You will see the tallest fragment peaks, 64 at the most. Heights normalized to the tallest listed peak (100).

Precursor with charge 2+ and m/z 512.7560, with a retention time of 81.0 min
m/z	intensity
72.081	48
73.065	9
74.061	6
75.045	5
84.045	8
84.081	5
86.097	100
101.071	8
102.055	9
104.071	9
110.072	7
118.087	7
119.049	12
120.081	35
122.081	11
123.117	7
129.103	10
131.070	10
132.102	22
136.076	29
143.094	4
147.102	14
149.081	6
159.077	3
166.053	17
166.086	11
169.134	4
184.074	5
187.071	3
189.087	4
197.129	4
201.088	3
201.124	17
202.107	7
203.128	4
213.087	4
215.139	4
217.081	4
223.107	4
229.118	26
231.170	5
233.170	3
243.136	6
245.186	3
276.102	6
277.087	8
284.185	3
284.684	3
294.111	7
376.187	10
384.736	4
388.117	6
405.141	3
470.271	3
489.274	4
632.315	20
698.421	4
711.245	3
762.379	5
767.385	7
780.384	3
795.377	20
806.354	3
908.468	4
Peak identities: 72.081 immonium V, 84.045 immonium E-H2O, 86.097 immonium L/I, 101.071 immonium Q, 102.055 immonium E, 120.081 immonium F, 166.053 y1+, 201.124 a2+, 215.139 LE-CO internal, 229.118 b2+, 243.136 LE internal, 276.102 y2-H2O+, 277.087 y2-NH3+, 294.111 y2+, 376.187 b3+, 405.141 y3-H2O+, 489.274 b4+
Putative peptide: VEFILEQM[+15.9949]
Posterior probability: 0.98
Calculated monoisotopic mass: 1023.4947 Da | Precursor mass error: +2.7 ppm | Bonds covered: 5 of 7 | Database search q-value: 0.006 | Precursor neutral mass: 1023.497 Da

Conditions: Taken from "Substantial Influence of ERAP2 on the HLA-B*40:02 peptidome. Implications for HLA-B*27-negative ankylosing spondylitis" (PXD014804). organism=Homo sapiens. Recorded for this sample: strain: HMy2.C1R transfected with HLA-B*40:02; material: B lymphoblastoid cells; extract: HLA class I-bound peptides (W6/32 immunoaffinity, acid elution). Prep note: protease digestion skipped. The instrument in this experiment was Q Exactive; ions were fragmented by HCD.